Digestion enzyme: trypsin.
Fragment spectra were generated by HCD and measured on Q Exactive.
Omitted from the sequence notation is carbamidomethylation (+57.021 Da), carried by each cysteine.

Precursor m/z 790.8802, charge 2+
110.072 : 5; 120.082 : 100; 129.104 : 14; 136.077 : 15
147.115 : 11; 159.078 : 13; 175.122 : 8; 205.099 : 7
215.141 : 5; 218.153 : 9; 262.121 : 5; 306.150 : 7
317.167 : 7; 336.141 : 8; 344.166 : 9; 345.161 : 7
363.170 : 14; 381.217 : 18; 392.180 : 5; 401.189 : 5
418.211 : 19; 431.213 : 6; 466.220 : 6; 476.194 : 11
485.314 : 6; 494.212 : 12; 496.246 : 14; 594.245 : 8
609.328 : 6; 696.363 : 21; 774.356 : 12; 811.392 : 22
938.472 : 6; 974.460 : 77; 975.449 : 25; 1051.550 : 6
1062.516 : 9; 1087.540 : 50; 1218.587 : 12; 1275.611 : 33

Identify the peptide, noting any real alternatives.
* TGFGMIYDSLDYAK 99%

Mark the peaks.
147.12 → y1
218.15 → y2
381.22 → y3
496.25 → y4
609.33 → y5
696.36 → y6
811.39 → y7
974.46 → y8
1087.54 → y9
1218.59 → y10
1275.61 → y11
159.08 → b2
306.15 → b3
363.17 → b4
494.21 → b5
129.10 → y1-18
345.16 → b4-18
466.22 → a5
205.10 → internal-GF
262.12 → internal-GFG
336.14 → internal-FGM
120.08 → imm(F)
136.08 → imm(Y)

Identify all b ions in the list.
b2, b3, b4 and b5.

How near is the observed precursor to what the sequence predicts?
A theoretical m/z of 790.8687 puts the error at +14.5 ppm.

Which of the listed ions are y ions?
y1, y2, y3, y4, y5, y6, y7, y8, y9, y10 and y11.

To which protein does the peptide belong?
Small ribosomal subunit protein eS24 (RPS24, P62847), residues 70 to 83.